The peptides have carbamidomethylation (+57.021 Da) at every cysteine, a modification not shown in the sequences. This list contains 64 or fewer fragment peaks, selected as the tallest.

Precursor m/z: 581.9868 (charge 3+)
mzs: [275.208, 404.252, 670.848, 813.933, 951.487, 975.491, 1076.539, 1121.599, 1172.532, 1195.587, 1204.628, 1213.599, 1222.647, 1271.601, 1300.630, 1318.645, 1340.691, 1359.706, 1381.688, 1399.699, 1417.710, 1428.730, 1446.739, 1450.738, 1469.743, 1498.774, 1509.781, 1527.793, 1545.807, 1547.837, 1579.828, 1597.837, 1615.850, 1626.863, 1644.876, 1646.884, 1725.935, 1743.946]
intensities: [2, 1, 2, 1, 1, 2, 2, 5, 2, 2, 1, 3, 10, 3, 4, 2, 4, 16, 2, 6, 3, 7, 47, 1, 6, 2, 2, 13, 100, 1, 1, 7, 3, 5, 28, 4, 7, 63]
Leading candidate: VVVSHTGIFRDEEKK
Match probability: 99%
Other possibilities: none
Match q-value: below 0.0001
Protein: Small ribosomal subunit protein bS1 (D1631_12990, A0A3M7L991)
Species: Chryseobacterium nematophagum
Residues the ladder does not order: G7-I8, F9-E12
Peak labels: y13 = 1545.807; prec = 1743.946; y12 = 1446.739; y14 = 1644.876; y11 = 1359.706; y13-H2O = 1527.793; y10 = 1222.647; y12-H2O = 1428.730; b14 = 1597.837; b13 = 1469.743; y14-H2O = 1626.863; y9 = 1121.599; b12 = 1340.691; b12²⁺ = 670.848; y2 = 275.208; y10-H2O = 1204.628; y7 = 951.487; b14-H2O = 1579.828; y3 = 404.252; y14-H2O²⁺ = 813.933

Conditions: This sample is of Chryseobacterium nematophagum origin. Sample conditions: material: culture supernatant (secreted proteins); time: overnight culture; extract: TCA precipitation. Protein cleavage by trypsin. The mass spectrometer was timsTOF HT.